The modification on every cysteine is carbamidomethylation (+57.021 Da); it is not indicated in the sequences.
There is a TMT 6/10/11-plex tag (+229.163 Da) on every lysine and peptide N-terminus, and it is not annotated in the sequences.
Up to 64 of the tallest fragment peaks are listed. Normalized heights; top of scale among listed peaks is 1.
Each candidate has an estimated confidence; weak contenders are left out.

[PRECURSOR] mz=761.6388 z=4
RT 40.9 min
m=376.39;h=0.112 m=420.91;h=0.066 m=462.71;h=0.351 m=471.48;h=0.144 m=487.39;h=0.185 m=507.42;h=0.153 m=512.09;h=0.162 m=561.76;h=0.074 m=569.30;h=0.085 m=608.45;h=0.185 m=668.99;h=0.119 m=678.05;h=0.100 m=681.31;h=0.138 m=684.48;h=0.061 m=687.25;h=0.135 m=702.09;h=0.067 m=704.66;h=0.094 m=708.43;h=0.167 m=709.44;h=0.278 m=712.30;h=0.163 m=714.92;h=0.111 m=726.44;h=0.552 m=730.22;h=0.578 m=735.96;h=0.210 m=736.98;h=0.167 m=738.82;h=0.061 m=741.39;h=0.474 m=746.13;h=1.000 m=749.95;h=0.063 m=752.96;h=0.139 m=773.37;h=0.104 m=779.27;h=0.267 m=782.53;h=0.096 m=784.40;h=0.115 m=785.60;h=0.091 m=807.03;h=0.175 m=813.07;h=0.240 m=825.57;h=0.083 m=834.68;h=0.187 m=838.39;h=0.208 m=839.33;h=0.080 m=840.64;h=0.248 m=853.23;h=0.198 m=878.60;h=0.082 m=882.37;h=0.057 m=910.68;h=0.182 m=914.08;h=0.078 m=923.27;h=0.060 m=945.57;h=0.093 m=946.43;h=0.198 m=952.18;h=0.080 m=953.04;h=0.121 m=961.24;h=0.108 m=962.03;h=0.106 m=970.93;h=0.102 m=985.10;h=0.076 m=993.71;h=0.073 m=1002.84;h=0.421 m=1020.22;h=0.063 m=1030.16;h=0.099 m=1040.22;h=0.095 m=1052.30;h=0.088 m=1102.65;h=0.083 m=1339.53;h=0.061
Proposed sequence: EQPQQTVIADHSLSASHM[Oxidation]ETTMK (0.99)
Formula: C122[13C]8H213N33[15N]2O44S2; Monoisotopic mass: 3042.5156 Da; Cleavages seen: 16 of 22; Protein: THO complex subunit 5 (THOC5, Q13769); Protein's organism: Homo sapiens; Order not shown by the fragments: E1-Q2, P3-Q5, I8-A9, L13-S14, A15-S16
What each peak is:
y1	376.39
b5 2+	420.91
b2	487.39
y2	507.42
y7 2+	561.76
y13 3+	569.30
y3	608.45
y16 3+	668.99
y17 3+	702.09
y4	709.44
b11-H2O 2+ or b18-H2O 3+	730.22
b11 2+	738.82
b12 2+	782.53
y12 2+	784.40
b20 3+	813.07
y5	838.39
y5 13C	839.33
b5 or b21-H2O 3+	840.64
y13 2+ or y21 3+	853.23
b14 2+	882.37
y14 2+	910.68
y16-H2O 2+	993.71
y16 2+	1002.84
b17 2+	1030.16
y17 2+	1052.30
y18 2+	1102.65

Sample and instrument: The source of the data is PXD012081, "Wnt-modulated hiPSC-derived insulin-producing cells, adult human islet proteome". Sample source (organism): Homo sapiens. Sample conditions: run type: fraction series; material: hiPSC-derived pancreatic endocrine cells and adult pancreatic islets (mixed in TMT pool); extract: basic pH reversed-phase peptide fraction. The protease here was trypsin. Spectra were acquired by CID fragmentation; the instrument was Orbitrap Fusion. Fragment m/z values are accurate only to about 0.5.